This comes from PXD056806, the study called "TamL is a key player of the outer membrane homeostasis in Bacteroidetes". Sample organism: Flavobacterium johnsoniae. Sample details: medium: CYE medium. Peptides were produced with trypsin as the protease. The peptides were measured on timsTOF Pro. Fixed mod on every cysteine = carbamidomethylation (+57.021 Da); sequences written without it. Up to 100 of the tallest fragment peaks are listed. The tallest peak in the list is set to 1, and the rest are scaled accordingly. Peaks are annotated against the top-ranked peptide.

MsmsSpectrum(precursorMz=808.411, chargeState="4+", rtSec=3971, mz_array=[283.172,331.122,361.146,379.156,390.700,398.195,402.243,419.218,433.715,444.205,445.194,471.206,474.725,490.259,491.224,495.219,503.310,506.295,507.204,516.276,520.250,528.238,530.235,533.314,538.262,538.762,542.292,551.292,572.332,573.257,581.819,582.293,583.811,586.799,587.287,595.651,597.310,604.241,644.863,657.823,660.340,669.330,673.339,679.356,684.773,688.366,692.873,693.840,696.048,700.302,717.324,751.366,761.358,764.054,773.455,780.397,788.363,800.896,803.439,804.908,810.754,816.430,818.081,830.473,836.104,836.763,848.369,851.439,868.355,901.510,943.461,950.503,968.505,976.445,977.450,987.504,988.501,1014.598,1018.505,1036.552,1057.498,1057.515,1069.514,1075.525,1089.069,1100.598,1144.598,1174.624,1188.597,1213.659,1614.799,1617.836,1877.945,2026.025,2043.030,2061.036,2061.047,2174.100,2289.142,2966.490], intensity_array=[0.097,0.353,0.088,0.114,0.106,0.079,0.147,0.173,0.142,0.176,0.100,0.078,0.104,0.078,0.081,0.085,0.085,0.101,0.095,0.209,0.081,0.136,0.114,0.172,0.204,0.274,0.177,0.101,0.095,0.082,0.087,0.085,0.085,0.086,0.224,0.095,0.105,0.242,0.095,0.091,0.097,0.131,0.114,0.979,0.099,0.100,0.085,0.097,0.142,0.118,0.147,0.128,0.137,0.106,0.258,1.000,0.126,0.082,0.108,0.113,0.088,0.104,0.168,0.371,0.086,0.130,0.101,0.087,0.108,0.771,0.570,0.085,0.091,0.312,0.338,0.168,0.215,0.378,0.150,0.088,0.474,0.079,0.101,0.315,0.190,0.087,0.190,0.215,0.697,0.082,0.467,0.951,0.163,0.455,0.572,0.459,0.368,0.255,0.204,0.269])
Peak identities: 402.243: y3 +NLR; 679.356: y5 +YN; 780.397: y6 +T; 390.700: y6++; 943.461: y7 +Y; 1057.498: y8 +N; 2043.030: y18; 491.224: b4; 976.445: b8; 1075.525: b9 +V; 538.262: b9++; 1188.597: b10 +L; 2061.036: b19; 2174.100: b20 +L; 1144.598: b21++ +N; 851.439: b23+++ +YT; 520.250: y8-H2O++; 669.330: y12-H2O++; 2026.025: y18-NH3; 751.366: b13-H2O++; 688.366: internal PAYKEV; 538.762: b9++ 13C; 977.450: b8 13C
Likeliest peptide: FTNQDNKQVLPAYKEVGAGLNYTYNNLR (prob. 90%)
Chemical formula: C144H220N40O45
Calculated monoisotopic mass: 3229.6156 Da
Share of listed intensity explained: 39%
Backbone bonds with an ion: 10 of 27
Protein match: Outer membrane receptor proteins, mostly Fe transport (SAMN05444388_101690, A0A1M5H4G5)
Location: 804-831